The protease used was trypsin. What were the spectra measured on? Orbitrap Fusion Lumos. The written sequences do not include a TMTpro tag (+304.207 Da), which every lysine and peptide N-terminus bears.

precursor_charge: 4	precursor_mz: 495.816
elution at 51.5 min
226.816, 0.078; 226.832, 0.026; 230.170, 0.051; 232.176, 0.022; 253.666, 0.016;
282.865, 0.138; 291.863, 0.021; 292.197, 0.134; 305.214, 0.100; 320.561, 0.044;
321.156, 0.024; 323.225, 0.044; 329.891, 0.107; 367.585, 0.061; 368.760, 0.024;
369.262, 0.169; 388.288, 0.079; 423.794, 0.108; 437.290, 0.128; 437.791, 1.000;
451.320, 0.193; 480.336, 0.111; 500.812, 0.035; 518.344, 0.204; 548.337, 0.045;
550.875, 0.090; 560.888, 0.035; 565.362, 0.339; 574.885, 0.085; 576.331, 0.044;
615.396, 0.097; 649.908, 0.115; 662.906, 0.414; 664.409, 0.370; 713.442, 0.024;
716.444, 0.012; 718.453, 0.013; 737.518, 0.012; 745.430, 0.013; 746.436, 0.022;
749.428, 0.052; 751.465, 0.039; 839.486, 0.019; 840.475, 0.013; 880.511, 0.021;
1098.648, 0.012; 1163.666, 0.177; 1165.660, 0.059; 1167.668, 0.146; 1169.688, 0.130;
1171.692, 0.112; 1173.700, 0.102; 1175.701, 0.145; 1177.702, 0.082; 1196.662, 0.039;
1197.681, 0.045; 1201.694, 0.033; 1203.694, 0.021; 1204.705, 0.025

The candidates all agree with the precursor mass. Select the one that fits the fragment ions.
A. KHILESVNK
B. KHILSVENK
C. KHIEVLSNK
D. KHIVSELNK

A
How many b and y ions match? 12 for A, 10 for B, 7 for C and 7 for D.

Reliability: 99%
Peak assignments:
| m/z | ion |
|---|---|
| 451.320 | y1+ +K |
| 565.362 | y2+ +N |
| 751.465 | y4+ +SV |
| 880.511 | y5+ +E |
| 737.518 | b1+ +K |
| 369.262 | b1++ |
| 437.791 | b2++ +H |
| 292.197 | b2+++ |
| 329.891 | b3+++ +I |
| 550.875 | b4++ +L |
| 367.585 | b4+++ |
| 615.396 | b5++ +E |
| 548.337 | y2-NH3+ |
| 649.908 | b6-H2O++ |
| 305.214 | whole tag |